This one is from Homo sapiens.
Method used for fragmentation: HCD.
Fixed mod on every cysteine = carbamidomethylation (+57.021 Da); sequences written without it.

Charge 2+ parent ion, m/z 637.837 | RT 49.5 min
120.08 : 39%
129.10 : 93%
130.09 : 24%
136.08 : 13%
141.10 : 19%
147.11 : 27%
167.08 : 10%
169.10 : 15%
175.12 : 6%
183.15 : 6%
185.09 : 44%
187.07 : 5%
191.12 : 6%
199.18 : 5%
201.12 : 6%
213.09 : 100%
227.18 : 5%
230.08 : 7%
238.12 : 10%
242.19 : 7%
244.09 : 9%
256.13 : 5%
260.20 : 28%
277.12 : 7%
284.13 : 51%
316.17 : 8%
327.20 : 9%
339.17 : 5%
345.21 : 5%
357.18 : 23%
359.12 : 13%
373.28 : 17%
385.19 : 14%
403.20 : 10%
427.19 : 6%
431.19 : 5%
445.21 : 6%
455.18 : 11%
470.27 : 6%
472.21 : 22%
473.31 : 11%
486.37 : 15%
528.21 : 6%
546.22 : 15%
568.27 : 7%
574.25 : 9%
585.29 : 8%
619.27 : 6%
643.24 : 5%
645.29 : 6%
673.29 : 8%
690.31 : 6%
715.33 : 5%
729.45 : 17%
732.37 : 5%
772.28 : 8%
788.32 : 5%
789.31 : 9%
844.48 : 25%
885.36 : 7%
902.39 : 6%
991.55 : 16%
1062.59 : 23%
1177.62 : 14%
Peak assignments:
- 120.08: F immonium
- 129.10: y1-H2O
- 130.09: y1-NH3
- 147.11: y1
- 185.09: a2
- 187.07: internal DA
- 199.18: internal LI-CO
- 213.09: b2
- 227.18: internal LI
- 230.08: internal DN
- 242.19: y2-H2O
- 244.09: internal NE
- 256.13: a3
- 260.20: y2
- 284.13: b3
- 339.17: internal NEL-H2O
- 357.18: internal NEL
- 359.12: internal DNE
- 373.28: y3
- 403.20: a4
- 431.19: b4
- 470.27: internal NELI
- 472.21: internal DNEL
- 486.37: y4
- 528.21: b5-H2O
- 546.22: b5
- 643.24: b6-NH3
- 729.45: y6
- 772.28: b7-NH3
- 789.31: b7
- 844.48: y7
- 885.36: b8-NH3
- 902.39: b8
- 991.55: y8
- 1062.59: y9
- 1177.62: y10
Call: PDAFDNELILK
Posterior probability: 99%
Calculated monoisotopic mass: 1273.6554 Da
Cleavages seen: 9 of 10
Protein's organism: Homo sapiens
Observed mass: 1273.659 Da